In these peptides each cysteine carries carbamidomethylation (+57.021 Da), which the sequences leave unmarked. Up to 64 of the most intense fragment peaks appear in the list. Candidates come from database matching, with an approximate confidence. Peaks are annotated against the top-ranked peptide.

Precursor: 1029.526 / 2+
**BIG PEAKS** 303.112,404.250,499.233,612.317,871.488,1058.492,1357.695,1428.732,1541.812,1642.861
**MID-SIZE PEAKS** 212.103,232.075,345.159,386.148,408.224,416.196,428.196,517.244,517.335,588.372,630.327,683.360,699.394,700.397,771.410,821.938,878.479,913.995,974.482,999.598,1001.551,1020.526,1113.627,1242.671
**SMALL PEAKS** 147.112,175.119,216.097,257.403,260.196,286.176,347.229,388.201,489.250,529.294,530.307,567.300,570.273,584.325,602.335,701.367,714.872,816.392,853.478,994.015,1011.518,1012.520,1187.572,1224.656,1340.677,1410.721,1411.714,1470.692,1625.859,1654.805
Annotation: y1 +K 147.112; y2 +I 260.196; y3 +S 347.229; y4 +G 404.250; y5 +I 517.335; y6 +A 588.372; y9 +PGE 871.488; y11 +NK 1113.627; y12 +E 1242.671; y13 +D 1357.695; y14 +A 1428.732; y14^2 714.872; y15 +I 1541.812; y15^2 771.410; y16 +T 1642.861; y16^2 821.938; y17^2 +L 878.479; y18^2 +A 913.995; y19^2 +C 994.015; b2 +AC 232.075; b3 +A 303.112; b4 +L 416.196; b5 +T 517.244; b6 +I 630.327; b7 +A 701.367; b8 +D 816.392; b11 +ENK 1187.572; b14 +PGE 1470.692; b16 +AI 1654.805; y9-H2O 853.478; y12-H2O 1224.656; y13-NH3 1340.677; y14-H2O 1410.721; y14-NH3 1411.714; b5-H2O 499.233; b6-H2O 612.317; b7-H2O 683.360; a4 388.201; a5 489.250; a6 602.335; precursor-H2O^2 1020.526; int. ALT 286.176; int. CAL 345.159
ID: ACALTIADENKPGEAIGSIK - very strong
PTMs: only the fixed ones; Formula: C87H148N24O31S; Calculated mass: 2057.0463 Da; Share of listed intensity explained: 77%; Backbone bonds with an ion: 16 of 19; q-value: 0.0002; Neutral mass: 2057.037 Da

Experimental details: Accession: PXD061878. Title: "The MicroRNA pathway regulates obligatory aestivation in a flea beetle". The sample analysed here came from Psylliodes chrysocephalus. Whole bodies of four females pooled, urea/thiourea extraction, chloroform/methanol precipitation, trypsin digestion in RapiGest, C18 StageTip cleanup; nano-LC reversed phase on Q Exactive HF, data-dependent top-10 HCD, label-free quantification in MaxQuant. Experimental condition: material: whole body, adult females (pool of 4). Proteolysis: trypsin. Fragmented using HCD.